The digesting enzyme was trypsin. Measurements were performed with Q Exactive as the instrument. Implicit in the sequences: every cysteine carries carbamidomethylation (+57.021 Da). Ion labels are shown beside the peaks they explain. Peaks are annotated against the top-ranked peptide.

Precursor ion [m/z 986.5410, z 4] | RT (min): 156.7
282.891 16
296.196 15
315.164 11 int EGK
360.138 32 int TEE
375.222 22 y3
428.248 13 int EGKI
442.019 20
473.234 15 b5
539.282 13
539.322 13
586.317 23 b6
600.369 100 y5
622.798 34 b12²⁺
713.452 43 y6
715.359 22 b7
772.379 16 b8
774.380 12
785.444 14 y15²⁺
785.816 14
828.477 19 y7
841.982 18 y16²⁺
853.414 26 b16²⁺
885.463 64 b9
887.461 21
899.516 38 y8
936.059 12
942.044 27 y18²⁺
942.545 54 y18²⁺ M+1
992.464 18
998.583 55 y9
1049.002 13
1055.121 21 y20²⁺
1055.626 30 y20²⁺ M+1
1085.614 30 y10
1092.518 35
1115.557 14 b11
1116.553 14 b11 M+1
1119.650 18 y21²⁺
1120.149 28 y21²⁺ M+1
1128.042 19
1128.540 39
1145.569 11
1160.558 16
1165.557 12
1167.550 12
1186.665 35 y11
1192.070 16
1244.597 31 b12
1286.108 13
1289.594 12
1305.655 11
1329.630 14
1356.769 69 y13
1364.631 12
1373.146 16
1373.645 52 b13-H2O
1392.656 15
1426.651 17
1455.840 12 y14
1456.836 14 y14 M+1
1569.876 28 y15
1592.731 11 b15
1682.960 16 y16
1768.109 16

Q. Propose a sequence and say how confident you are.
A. {"TGEGKIEGITEEFSNLELLSLINVGLTSVADIPKLDK": "90%"}

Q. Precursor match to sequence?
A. Calculated m/z 986.5345 implies an error of +6.6 ppm.

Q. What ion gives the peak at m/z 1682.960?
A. m/z 1682.960 represents y16, namely the last 16 residues (INVGLTSVADIPKLDK), charge 1+.

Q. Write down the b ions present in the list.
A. b5, b6, b7, b8, b9, b11, b12, b15 and b16.

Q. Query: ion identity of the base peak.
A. The ion y5 accounts for m/z 600.369: the last 5 residues (PKLDK), charge 1+.